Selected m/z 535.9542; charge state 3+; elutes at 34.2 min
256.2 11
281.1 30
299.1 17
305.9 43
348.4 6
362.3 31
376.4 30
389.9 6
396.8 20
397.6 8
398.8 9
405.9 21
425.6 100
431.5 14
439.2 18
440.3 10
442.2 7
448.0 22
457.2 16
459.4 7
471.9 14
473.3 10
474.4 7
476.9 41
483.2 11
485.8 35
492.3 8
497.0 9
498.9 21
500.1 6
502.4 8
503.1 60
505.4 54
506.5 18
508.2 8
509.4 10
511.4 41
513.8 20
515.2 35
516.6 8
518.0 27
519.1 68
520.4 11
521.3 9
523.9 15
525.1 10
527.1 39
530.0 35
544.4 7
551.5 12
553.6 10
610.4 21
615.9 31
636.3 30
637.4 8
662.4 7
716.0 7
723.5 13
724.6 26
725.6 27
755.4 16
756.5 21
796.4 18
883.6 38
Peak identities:
376.4 y1
505.4 y2
636.3 y3
796.4 y4
398.8 y4²⁺
883.6 y5
442.2 y5²⁺
498.9 y6²⁺
511.4 b3
256.2 b3²⁺
610.4 b4
305.9 b4²⁺
723.5 b5
362.3 b5²⁺
405.9 b6²⁺
485.8 b7²⁺
551.5 b8²⁺
615.9 b9²⁺
396.8 b6-H2O²⁺
476.9 b7-H2O²⁺
530.0 precursor-H2O³⁺
506.5 y2 M+1
637.4 y3 M+1
Leading candidate: (tmt)-GSHVLSC(cam)MEK(tmt) [very high]
Modified residues: a TMT 6/10/11-plex tag on the N-terminus, carbamidomethylation on C7 and a TMT 6/10/11-plex tag on K10
Mass error: -0.8 ppm
Share of listed intensity explained: 43%
Bond coverage: 7 of 9
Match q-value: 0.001
Species: Mus musculus
Order not fixed by the main ion series: G1-H3

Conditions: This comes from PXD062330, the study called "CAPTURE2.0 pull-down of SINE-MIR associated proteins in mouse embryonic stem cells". In terms of species, the sample is from Mus musculus. Sample conditions: strain: embryonic stem cells; material: cells; extract: CAPTURE2.0 biotin pull-down (biotinylated dCas9 with MIR-targeting sgRNAs). Digest: trypsin. Fragmentation was carried out by CID, with Orbitrap Eclipse as the instrument. Low-resolution MS/MS; allow 0.5 m/z on fragment masses.